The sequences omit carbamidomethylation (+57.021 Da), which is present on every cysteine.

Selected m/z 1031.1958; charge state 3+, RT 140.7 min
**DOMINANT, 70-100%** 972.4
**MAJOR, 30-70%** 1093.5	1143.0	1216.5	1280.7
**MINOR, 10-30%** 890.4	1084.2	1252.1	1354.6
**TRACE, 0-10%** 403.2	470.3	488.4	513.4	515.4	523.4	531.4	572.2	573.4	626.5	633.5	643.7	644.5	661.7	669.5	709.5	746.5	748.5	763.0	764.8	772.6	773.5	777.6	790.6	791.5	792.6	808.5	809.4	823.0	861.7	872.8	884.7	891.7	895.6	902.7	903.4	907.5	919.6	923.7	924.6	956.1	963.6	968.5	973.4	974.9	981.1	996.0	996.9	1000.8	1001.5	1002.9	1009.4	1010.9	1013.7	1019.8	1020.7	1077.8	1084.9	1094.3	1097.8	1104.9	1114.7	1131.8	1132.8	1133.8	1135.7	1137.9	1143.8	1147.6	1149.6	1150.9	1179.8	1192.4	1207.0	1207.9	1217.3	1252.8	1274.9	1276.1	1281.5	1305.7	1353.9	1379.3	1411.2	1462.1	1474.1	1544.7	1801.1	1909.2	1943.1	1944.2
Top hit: GITNFGAFVELPGGSTGLVHISEVADNYVK
Chance of being right: 99%
Calculated mass: 3090.5662 Da | Precursor mass error: -0.2 ppm | Protein: Uncharacterized protein YabR (yabR, P37560) | Taxon: Bacillus subtilis | Neutral mass: 3090.566 Da
Peak assignments: 523.4 is y4; 709.5 is y6; 772.6 is y14++; 791.5 is b8-NH3 or y7-NH3; 890.4 is b9-NH3; 907.5 is b9; 923.7 is y18++; 972.4 is y19++; 1084.2 is y21-H2O++; 1093.5 is y21++; 1143.0 is y22++ or b23++; 1149.6 is b11; 1216.5 is y23++; 1252.1 is y24++; 1353.9 is y26++; 1943.1 is y19; 1944.2 is y19 iso1

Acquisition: Sample organism: Bacillus subtilis subsp. subtilis str. 168. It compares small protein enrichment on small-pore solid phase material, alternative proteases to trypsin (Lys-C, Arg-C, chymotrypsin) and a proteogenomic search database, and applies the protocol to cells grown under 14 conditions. Conditions of this sample: strain: 168 trp+; material: cells; extract: trypsin digest; method: LTQ Orbitrap Elite, CID. The digest was prepared with trypsin. Spectra were acquired by CID fragmentation. Fragment m/z values are accurate only to about 0.5.